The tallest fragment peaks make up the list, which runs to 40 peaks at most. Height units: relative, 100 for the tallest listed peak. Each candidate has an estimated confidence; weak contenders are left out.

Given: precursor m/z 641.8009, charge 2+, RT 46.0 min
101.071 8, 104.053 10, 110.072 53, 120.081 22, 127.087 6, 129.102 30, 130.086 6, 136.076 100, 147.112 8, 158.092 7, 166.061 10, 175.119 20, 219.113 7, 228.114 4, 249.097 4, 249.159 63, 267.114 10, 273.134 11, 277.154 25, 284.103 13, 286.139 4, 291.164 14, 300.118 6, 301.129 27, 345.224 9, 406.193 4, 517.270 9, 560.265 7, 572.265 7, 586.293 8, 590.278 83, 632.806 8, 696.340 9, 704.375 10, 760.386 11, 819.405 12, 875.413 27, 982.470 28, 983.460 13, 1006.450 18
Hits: {"IYMN(deam)GIPSDSGK": 0.99}
Formula: C55H87N13O20S
Precursor error: -3.0 ppm
Bonds covered: 7 of 11
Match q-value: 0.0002
Ions assigned: y1 147.112 | y3 291.164 | y4 406.193 | y6 590.278 | y8 760.386 | y9 875.413 | y10 1006.450 | b2 277.154 | y1-H2O 129.102 | y1-NH3 130.086 | y6-H2O 572.265 | a2 249.159 | int. N(deam)GI 286.139 | int. PSD 300.118 | M immonium 104.053 | Y immonium 136.076

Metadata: Source organism: Dreissena polymorpha. The digesting enzyme was trypsin. The instrument was Q Exactive HF.